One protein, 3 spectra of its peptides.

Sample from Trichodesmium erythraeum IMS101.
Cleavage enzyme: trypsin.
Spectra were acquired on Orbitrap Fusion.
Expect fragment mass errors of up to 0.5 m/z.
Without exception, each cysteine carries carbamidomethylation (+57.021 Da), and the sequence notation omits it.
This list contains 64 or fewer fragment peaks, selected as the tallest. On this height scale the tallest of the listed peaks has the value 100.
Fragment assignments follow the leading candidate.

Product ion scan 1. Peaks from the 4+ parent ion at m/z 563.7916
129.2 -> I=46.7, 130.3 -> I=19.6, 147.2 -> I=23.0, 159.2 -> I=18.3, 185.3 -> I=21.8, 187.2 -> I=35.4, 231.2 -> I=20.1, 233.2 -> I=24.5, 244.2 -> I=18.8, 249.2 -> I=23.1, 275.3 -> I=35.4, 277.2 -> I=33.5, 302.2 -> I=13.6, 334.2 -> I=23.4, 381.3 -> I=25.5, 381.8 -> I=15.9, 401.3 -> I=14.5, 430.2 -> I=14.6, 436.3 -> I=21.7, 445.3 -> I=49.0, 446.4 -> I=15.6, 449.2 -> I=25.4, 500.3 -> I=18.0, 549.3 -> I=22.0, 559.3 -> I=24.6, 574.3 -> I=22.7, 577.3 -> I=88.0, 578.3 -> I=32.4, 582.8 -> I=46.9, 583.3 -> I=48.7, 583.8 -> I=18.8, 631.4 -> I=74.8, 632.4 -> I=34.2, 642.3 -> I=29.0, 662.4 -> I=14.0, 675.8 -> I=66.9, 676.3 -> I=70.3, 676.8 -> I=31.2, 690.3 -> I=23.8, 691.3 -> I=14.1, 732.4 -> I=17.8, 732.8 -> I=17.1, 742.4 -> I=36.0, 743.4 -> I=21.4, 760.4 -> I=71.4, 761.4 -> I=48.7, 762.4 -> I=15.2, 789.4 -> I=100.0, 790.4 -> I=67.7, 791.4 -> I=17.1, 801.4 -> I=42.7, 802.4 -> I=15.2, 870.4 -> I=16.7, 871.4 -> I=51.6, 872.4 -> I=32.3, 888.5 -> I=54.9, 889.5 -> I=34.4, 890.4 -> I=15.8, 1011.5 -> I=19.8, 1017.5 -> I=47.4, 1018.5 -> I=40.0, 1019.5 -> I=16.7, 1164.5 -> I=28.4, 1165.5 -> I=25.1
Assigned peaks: 147.2: y1, 275.3: y2, 445.3: y4, 574.3: y5, 631.4: y6, 760.4: y7, 888.5: y8, 1017.5: y9, 1164.5: y10, 582.8: y10^2, 676.3: y12^2, 732.4: y13^2, 642.3: b6, 789.4: b7, 870.4: y8-H2O, 1011.5: y18-H2O^2, 185.3: a2, 559.3: p-H2O^4, 446.4: y4 isotope, 632.4: y6 isotope, 889.5: y8 isotope, 1165.5: y10 isotope
Interpretation: VLKDEGFIGEFEQEGEGIKK
Assignment confidence: near certain, 99%

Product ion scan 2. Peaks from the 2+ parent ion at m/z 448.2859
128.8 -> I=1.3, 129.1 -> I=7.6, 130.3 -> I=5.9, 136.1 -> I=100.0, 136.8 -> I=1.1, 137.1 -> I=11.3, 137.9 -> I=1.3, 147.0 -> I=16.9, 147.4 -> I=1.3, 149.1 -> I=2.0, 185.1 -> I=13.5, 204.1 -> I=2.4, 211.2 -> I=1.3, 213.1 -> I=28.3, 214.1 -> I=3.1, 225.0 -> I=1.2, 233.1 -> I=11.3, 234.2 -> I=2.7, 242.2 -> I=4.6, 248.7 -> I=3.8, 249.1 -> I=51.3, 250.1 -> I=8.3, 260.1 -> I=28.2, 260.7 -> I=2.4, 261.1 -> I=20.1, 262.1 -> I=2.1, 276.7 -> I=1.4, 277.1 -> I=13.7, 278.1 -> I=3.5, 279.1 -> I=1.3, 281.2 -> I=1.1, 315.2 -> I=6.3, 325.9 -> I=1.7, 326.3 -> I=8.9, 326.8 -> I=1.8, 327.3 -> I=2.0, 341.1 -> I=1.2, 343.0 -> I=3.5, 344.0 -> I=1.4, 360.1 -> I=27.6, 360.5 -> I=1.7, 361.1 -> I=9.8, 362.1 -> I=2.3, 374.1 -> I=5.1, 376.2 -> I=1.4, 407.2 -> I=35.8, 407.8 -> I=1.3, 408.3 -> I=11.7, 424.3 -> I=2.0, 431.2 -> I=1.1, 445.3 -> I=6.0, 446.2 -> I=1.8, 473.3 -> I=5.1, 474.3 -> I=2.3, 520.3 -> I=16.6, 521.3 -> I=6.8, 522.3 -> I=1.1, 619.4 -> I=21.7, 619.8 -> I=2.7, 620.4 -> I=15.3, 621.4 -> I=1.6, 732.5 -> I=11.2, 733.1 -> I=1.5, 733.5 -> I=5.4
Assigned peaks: 147.0: y1, 260.1: y2, 407.2: y3, 520.3: y4, 260.7: y4^2, 619.4: y5, 732.5: y6, 277.1: b2, 129.1: y1-H2O, 242.2: y2-H2O, 249.1: a2, 521.3: y4 isotope
Interpretation: YLVIFLK
Assignment confidence: near certain, 99%

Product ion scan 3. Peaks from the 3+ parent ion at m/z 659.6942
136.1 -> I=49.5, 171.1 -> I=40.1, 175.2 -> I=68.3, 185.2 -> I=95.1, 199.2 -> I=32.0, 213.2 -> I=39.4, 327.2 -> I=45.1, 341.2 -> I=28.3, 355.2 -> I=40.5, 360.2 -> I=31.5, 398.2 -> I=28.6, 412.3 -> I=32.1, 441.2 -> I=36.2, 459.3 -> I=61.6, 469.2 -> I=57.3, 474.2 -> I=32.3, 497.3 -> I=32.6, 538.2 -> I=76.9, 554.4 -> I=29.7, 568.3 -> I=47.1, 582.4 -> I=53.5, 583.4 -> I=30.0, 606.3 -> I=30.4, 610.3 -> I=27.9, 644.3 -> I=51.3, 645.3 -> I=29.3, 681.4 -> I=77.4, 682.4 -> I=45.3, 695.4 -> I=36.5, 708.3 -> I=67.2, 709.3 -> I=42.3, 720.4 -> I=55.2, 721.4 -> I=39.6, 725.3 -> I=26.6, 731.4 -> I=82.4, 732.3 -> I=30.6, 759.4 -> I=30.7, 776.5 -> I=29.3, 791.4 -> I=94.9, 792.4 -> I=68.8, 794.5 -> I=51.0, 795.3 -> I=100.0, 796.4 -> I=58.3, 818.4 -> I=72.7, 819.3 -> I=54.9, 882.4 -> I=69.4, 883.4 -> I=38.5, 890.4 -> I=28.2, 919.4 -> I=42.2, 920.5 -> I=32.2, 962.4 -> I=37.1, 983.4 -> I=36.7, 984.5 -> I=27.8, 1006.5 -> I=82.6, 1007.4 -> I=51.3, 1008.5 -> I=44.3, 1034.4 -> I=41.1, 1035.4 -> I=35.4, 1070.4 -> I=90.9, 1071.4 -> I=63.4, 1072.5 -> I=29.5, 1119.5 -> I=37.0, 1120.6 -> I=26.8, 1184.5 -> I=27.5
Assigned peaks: 175.2: y1, 538.2: y4, 708.3: y6, 795.3: y7, 398.2: y7^2, 882.4: y8, 983.4: y9, 1070.4: y10, 213.2: b2, 327.2: b4, 497.3: b6, 610.3: b7, 681.4: b8, 341.2: b8^2, 794.5: b9, 720.4: b16^2, 776.5: b9-H2O, 185.2: a2, 682.4: b8 isotope, 796.4: y7 isotope, 883.4: y8 isotope, 984.5: y9 isotope, 1071.4: y10 isotope
Interpretation: VLGGIGIAIISTSSGIM(ox)TDR
Assignment confidence: near certain, 99%

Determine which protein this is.
Small ribosomal subunit protein uS8 (rpsH, Q110C0).

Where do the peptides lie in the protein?
VLKDEGFIGEFEQEGEGIKK (39-58), YLVIFLK (59-65), VLGGIGIAIISTSSGIMTDR (98-117).

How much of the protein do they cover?
They cover 35% of the protein, 47 of its 133 residues.